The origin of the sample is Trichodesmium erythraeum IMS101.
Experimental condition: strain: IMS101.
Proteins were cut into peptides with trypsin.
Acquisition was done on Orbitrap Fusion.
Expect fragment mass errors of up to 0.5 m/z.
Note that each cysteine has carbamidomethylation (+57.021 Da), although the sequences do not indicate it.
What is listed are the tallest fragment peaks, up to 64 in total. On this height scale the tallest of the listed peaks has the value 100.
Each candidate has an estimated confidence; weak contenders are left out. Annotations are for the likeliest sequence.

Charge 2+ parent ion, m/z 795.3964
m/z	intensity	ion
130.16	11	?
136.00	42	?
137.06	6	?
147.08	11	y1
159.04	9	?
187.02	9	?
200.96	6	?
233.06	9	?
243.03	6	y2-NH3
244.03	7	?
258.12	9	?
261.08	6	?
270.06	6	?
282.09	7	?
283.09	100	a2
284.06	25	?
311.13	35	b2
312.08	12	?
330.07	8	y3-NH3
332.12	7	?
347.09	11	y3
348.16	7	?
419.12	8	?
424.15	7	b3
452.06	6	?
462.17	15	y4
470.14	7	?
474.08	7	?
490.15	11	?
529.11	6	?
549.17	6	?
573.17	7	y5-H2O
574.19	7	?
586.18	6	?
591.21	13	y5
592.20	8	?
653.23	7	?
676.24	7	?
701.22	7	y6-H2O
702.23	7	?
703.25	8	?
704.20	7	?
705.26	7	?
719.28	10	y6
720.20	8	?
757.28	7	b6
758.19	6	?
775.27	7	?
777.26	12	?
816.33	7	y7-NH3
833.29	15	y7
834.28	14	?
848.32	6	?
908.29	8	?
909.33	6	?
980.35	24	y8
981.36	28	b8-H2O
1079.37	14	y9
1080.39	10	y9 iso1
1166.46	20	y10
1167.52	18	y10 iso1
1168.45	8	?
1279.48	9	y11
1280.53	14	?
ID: YFLSVFNQEDSIK
P(correct): 99%
Lower-ranked matches: none
Chemical formula: C74H108N16O23; Precursor mass error: +0.6 ppm; Backbone bonds with an ion: 10 of 12; Taxon: Trichodesmium erythraeum; Observed mass: 1588.778 Da; Stretches of unproven order: Y1-F2, S11-I12